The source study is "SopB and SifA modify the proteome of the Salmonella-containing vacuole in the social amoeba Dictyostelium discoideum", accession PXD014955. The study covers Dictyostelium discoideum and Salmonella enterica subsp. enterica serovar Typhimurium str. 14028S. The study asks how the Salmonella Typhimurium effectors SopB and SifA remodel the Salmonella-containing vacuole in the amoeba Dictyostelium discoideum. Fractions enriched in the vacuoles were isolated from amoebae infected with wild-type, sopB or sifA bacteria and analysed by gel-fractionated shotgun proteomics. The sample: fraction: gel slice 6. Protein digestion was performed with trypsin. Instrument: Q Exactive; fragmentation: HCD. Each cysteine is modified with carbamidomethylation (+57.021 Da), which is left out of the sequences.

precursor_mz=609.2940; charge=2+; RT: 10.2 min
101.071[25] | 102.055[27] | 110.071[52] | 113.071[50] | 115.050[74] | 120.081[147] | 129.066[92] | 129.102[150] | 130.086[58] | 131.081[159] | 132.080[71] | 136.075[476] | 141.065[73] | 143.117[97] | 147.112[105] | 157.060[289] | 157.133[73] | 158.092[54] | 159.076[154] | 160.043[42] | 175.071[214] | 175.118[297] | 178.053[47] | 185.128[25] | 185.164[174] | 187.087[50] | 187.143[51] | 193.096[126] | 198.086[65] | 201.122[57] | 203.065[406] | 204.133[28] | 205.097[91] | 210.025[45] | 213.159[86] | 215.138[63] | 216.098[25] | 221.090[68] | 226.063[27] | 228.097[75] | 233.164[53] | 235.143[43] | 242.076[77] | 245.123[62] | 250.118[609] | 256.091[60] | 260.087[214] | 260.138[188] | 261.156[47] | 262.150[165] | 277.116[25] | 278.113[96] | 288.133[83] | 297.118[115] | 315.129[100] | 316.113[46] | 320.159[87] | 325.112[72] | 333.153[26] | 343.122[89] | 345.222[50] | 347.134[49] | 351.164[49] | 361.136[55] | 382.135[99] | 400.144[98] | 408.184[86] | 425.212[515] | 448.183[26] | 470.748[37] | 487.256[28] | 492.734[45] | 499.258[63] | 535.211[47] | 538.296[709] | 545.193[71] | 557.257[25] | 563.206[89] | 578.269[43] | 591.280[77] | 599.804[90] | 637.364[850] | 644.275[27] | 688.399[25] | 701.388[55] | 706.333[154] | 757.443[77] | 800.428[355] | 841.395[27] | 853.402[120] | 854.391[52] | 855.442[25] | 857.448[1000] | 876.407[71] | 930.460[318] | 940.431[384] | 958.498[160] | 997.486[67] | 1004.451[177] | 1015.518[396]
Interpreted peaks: y1 +R at 175.118, y2 +S at 262.150, y3 +Y at 425.212, y4 +I at 538.296, y5 +V at 637.364, y6 +Y at 800.428, y7 +G at 857.448, y8 +T at 958.498, y9 +G at 1015.518, b2 +SD at 203.065, b3 +G at 260.087, b4 +T at 361.136, y1-NH3 at 158.092, y2-NH3 at 245.123, y3-NH3 at 408.184, y8-H2O++ at 470.748, y9-H2O++ at 499.258, y10-NH3++ at 557.257, b3-H2O at 242.076, b4-H2O at 343.122, b5-H2O at 400.144, b6-H2O at 563.206, a2 at 175.071, int GT-CO at 131.081, int GT-H2O at 141.065, int GT at 159.076, int VI-CO at 185.164, int GY-CO at 193.096, int GTG-H2O at 198.086, int VI at 213.159, int GTG at 216.098, int GY at 221.090, int GYV at 320.159, imm(Y) at 136.075
Proposed peptide: SDGTGYVIYSR
Posterior probability: 0.99
Calculated mass: 1216.5724 Da
Explained intensity: 57%
Bonds covered: 9 of 10
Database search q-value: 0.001
From protein: RNA-binding region RNP-1 domain-containing protein (DDB_G0285361, Q54NB4)
Position in protein: 280-290
Organism: Dictyostelium discoideum
Order not fixed by the main ion series: S1-D2